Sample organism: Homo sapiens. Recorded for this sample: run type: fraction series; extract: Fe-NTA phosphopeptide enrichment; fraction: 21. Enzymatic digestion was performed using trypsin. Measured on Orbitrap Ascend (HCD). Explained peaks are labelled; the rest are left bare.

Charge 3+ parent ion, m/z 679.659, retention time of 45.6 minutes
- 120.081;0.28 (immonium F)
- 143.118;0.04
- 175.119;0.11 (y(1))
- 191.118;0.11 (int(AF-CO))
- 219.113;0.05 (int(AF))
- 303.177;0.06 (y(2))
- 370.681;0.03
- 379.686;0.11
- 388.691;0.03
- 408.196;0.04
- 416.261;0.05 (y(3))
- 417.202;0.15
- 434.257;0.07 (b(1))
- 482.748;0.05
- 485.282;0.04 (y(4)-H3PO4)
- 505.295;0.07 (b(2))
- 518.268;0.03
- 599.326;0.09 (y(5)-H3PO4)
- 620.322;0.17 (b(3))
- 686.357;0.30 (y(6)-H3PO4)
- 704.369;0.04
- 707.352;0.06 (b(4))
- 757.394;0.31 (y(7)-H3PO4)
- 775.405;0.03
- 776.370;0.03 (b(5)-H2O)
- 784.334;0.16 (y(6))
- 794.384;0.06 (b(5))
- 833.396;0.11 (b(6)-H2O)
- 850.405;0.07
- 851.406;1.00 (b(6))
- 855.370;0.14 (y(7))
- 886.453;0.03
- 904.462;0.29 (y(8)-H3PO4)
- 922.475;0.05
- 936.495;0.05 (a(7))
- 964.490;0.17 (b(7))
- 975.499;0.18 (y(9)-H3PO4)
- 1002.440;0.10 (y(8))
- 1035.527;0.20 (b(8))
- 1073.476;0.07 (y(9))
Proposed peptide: (+304.21)-EADSSGLAFASNS(+79.97)LQR, 99%
Modifications: a TMTpro tag on the N-terminus and phosphorylation on S13; Chemical formula: C76[13C]7H135N22[15N]2O33P; Share of listed intensity explained: 86%; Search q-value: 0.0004; Measured neutral mass: 2035.955 Da; Order not shown by the fragments: S11-S13